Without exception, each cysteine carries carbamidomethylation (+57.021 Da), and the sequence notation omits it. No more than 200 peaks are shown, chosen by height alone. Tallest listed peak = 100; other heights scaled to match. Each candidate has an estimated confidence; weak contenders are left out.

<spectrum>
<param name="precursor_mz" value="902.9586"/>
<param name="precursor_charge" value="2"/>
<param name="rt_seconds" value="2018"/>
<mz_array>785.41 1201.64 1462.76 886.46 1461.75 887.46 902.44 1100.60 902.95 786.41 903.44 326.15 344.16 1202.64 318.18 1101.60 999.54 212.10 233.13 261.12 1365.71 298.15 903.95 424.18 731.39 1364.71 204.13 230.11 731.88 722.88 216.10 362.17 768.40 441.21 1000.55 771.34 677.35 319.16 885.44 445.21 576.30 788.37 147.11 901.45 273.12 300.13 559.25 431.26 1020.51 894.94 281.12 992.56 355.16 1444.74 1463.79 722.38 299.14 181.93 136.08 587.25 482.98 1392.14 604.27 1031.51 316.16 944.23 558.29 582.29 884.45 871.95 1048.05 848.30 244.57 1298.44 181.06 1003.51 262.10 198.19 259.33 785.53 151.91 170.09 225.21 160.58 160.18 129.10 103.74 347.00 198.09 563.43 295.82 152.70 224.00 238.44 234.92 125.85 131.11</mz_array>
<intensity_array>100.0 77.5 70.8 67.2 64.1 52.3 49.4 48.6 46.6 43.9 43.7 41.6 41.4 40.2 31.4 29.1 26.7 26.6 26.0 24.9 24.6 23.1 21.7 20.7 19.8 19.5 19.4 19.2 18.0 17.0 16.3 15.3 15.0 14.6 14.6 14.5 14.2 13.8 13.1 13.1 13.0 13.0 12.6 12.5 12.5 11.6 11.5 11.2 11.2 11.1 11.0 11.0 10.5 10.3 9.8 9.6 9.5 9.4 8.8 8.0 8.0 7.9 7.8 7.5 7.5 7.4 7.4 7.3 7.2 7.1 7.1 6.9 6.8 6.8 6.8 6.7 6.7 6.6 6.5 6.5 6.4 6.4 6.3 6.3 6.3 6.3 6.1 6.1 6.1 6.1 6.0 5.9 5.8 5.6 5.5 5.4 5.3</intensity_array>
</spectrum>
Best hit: AGTNPYTTITPQEINGK, high, 99%
Mods: none
Calculated mass: 1803.9003 Da
Bonds covered: 12 of 16
From protein: Alpha-actinin-1 (ACTN1, P12814)
Organism: Homo sapiens
Residues whose order the peaks leave open: A1-T3, P11-E13
Assigned peaks: y1-H2O = 129.10, Imm-Y = 136.08, y1 = 147.11, internal TN-H2O = 198.09, y2 = 204.13, b3-H2O = 212.10, internal TN = 216.10, b3 = 230.11, internal PY-CO = 233.13, internal PY = 261.12, internal GTN = 273.12, a4 = 316.16, y3 = 318.18, b4-H2O = 326.15, b4 = 344.16, internal PQE = 355.16, internal PYT = 362.17, b5-NH3 = 424.18, y4 = 431.26, b5 = 441.21, b6-NH3 = 587.25, b6 = 604.27, internal PYTTIT = 677.35, y13-H2O^2+ = 722.38, y13^2+ = 731.39, y7-NH3 = 768.40, y7 = 785.41, y8 = 886.46, y8 isotope = 887.46, y9 = 999.54, b10 = 1020.51, y10 = 1100.60, y10 isotope = 1101.60, y11 = 1201.64, y11 isotope = 1202.64, y12 = 1364.71, y12 isotope = 1365.71, y13-NH3 = 1444.74, y13 = 1461.75, y13 isotope = 1462.76

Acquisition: Derived from Homo sapiens. These are HCD spectra.